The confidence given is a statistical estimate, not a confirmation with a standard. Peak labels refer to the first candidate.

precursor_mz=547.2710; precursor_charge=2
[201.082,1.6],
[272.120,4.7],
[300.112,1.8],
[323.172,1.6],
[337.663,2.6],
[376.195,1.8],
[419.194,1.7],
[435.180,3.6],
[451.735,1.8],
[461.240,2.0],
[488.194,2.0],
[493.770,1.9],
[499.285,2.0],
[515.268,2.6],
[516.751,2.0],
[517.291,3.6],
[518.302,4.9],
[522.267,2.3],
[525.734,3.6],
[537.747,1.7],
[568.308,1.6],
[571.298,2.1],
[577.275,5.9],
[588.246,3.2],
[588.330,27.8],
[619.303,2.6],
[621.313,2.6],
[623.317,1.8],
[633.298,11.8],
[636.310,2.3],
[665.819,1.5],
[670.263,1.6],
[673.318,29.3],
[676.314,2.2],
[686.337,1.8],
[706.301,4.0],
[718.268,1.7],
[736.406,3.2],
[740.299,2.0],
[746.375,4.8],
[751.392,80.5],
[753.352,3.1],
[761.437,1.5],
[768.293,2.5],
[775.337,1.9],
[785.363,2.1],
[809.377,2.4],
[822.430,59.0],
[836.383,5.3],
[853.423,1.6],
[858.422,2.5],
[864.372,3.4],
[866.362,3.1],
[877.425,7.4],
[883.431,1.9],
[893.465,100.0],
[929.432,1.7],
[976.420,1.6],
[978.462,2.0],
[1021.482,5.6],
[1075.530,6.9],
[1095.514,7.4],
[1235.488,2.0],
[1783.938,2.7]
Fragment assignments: b2 201.082; b3 272.120; y6^2+ 376.195; y4-H2O 499.285; y4 517.291; y5-NH3 571.298; y5 588.330; b7 706.301; y6 751.392; y7 822.430; y8 893.465; b9-H2O 929.432
Candidate: AEAAYAEIQK
Estimated probability: 99%
Calculated monoisotopic mass: 1092.5451 Da; Matched intensity: 61%; Cleavages seen: 6 of 9; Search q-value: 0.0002; Protein: Maintenance of telomere capping protein 1 (PDIGIT_LOCUS10976, A0A9W4UKW3); Residues: 150-159; Organism: Periconia digitata; Precursor neutral mass: 1092.527 Da

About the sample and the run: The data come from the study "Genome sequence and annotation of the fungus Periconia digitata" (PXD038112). Origin (species): Periconia digitata. Recorded for this sample: strain: Y3 (CNCM I-4278); material: mycelium. The proteins were cleaved with trypsin. Acquired on timsTOF Pro.